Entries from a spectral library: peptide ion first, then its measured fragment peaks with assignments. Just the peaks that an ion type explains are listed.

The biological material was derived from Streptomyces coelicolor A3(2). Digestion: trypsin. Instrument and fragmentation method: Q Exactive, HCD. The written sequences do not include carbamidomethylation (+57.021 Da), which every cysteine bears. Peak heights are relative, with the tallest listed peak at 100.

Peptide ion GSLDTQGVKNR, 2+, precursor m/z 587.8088
101.0706 6 imm(Q)
112.0863 9 imm(R-NH3)
117.0653 9 a2+
145.0598 14 b2+
158.0910 9 y1-NH3+
173.1272 20 int. SL-CO
175.1176 49 y1+
201.1218 14 int. SL
217.0803 13 int. DT
229.1161 17 int. LD
230.1117 10 int. TQ
240.1320 35 b3-H2O+
272.1328 11 y2-NH3+
289.1597 24 y2+
316.1472 8 int. SLD
342.6908 11 y6-NH3++
373.1650 11 b4+
400.2266 9 y3-NH3+
401.7273 27 y7++
417.2533 36 y3+
459.2394 16 y8++
515.7818 13 y9++
556.3198 9 y5-NH3+
559.2981 7 y10++
573.3423 100 y5+
578.8026 11 precursor-H2O++
684.3771 18 y6-NH3+
701.3995 50 y6+
785.4203 11 y7-NH3+
802.4465 67 y7+
899.4639 11 y8-H2O+
900.4522 14 y8-NH3+
917.4719 59 y8+
1030.5553 8 y9+
Reliability: high

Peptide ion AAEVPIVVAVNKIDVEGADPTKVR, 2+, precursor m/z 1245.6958
102.0547 3 imm(E)
115.0863 6 a2+
143.0807 22 b2+
175.1177 10 y1+
183.1485 16 int. PI-CO
211.1432 22 int. PI
272.1221 39 b3+
300.1555 4 int. AEV
310.2098 23 int. VPI
343.1962 10 a4+
371.1916 10 b4+
409.2784 12 int. VPIV
468.2434 4 b5+
480.3157 13 int. PIVVA
581.3233 5 b6+
600.3785 100 y5+
680.3918 4 b7+
843.4638 10 y8+
1060.6050 17 y20++
1071.5704 5 y10+
1186.6029 10 y11+
1541.8185 4 y14+
1711.9084 5 y16+
Reliability: high

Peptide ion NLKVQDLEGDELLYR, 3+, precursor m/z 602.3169
102.0548 41 imm(E)
136.0747 35 imm(Y)
158.0912 28 y1-NH3+
173.0546 10 int. GD
175.1178 91 y1+
200.1379 73 a2+
215.1375 19 int. LE-CO
228.1328 33 b2+
243.1315 7 int. LE
244.0896 8 int. QD
245.0747 22 int. DE
284.0858 8 int. EGD-H2O
302.0956 24 int. EGD
321.1528 22 y2-NH3+
338.1770 43 y2+
339.1996 10 b3-NH3+
356.2251 22 b3+
358.1593 6 int. DLE
434.2336 8 y3-NH3+
437.2840 8 b4-H2O+
451.2634 47 y3+
455.2940 12 b4+
471.2519 29 int. KVQD
564.3467 53 y4+
566.3303 6 b5-NH3+
675.3817 11 y5-H2O+
681.3536 8 b6-NH3+
693.3848 62 y5+
698.3772 52 b6+
808.4123 22 y6+
865.4327 100 y7+
976.4578 7 y8-H2O+
994.4710 45 y8+
Reliability: high